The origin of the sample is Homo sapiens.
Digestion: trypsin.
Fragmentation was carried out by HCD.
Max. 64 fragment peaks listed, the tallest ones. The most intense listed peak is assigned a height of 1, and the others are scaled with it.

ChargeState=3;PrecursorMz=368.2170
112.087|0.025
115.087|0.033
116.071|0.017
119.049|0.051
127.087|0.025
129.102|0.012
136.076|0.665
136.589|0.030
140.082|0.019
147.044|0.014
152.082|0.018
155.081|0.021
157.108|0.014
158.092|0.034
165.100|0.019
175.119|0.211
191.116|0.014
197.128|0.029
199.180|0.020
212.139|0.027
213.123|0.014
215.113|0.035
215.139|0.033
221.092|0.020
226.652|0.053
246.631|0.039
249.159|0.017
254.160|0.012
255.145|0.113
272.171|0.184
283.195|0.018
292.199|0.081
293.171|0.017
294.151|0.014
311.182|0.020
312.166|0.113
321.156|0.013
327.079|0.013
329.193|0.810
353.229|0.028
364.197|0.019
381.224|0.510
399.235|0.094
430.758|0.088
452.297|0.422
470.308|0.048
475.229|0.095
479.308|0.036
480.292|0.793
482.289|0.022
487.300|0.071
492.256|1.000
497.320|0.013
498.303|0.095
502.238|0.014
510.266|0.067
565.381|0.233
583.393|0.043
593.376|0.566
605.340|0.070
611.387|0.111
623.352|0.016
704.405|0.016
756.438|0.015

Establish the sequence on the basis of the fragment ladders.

Precursor: m/z 368.2170; charge: 3+; neutral mass: 1101.629 Da.

y-ion ladder, read starting at the C-terminus, from H2O plus a proton (19.018):
y1 175.119: +156.101 = R
y2 272.171: +97.052 = P
y3 329.193: +57.022 = G
y4 492.256: +163.063 = Y
y5 605.340: +113.084 = L/I
y6 704.405: +99.065 = V
Delta (MH+ - last y): 398.23 = a gap of unknown composition

From a start of one proton (1.007), the b ions read from the N-terminal end:
b? 399.235: +398.228 = a gap of unknown composition
b? 498.303: +99.068 = V
b? 611.387: +113.084 = L/I

These steps get as far as {398.228}VLYGPR, leaving the gaps open. L is written for L/I.

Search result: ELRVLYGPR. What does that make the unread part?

- ELR: calculated 398.228, observed 398.228
The whole peptide comes to 1101.629 Da, against 1101.629 measured.

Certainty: near certain, 99%
Fragment assignments: {"112.087": "immonium R-NH3", "127.087": "int GP-CO", "136.076": "immonium Y", "136.589": "y2++", "155.081": "int GP", "157.108": "y1-H2O", "158.092": "y1-NH3", "165.100": "y3++", "175.119": "y1", "191.116": "b3-H2O++", "215.139": "a2", "221.092": "int YG", "246.631": "y4++", "254.160": "y2-H2O", "255.145": "y2-NH3", "272.171": "y2", "311.182": "y3-H2O", "312.166": "y3-NH3", "329.193": "y3", "381.224": "b3-H2O", "399.235": "b3", "430.758": "y7++", "470.308": "a4", "475.229": "y4-NH3", "480.292": "b4-H2O", "487.300": "y8++", "492.256": "y4", "498.303": "b4", "583.393": "a5", "593.376": "b5-H2O", "605.340": "y5", "611.387": "b5", "704.405": "y6", "756.438": "b6-H2O"}